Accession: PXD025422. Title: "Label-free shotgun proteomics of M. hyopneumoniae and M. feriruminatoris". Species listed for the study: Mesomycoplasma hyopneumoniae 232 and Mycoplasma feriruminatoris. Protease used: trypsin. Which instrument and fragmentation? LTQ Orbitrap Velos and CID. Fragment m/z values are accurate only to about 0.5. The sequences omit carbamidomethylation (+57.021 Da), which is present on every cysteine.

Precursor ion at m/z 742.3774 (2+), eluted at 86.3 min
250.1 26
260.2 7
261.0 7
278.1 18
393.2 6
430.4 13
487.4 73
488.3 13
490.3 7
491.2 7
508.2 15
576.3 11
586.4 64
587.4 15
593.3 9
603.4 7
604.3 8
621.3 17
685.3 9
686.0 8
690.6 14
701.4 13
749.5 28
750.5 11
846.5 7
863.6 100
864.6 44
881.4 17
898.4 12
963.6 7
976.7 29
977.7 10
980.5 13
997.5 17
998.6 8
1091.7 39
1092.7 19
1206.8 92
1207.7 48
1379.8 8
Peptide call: NYDDLNYVGGLLK
Conf.: 99%
Molecular formula: C67H102N16O22 | Calculated monoisotopic mass: 1482.7355 Da | Mass error: +3.2 ppm | Intensity explained: 92% | Bond coverage: 9 of 12 | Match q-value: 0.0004 | Species: Mesomycoplasma hyopneumoniae | Observed mass: 1482.740 Da
Ion assignments: 250.1 [a2] | 261.0 [b2-NH3] | 278.1 [b2] | 393.2 [b3] | 430.4 [y4] | 487.4 [y5] | 488.3 [y5 M+1] | 490.3 [b4-H2O] | 508.2 [b4] | 586.4 [y6] | 587.4 [y6 M+1] | 593.3 [a5] | 603.4 [b5-H2O] | 604.3 [b5-NH3] | 621.3 [b5] | 685.3 [y12++] | 749.5 [y7] | 750.5 [y7 M+1] | 846.5 [y8-NH3] | 863.6 [y8] | 864.6 [y8 M+1] | 881.4 [b7-NH3] | 898.4 [b7] | 976.7 [y9] | 977.7 [y9 M+1] | 980.5 [b8-NH3] | 997.5 [b8] | 998.6 [b8 M+1] | 1091.7 [y10] | 1092.7 [y10 M+1] | 1206.8 [y11] | 1207.7 [y11 M+1]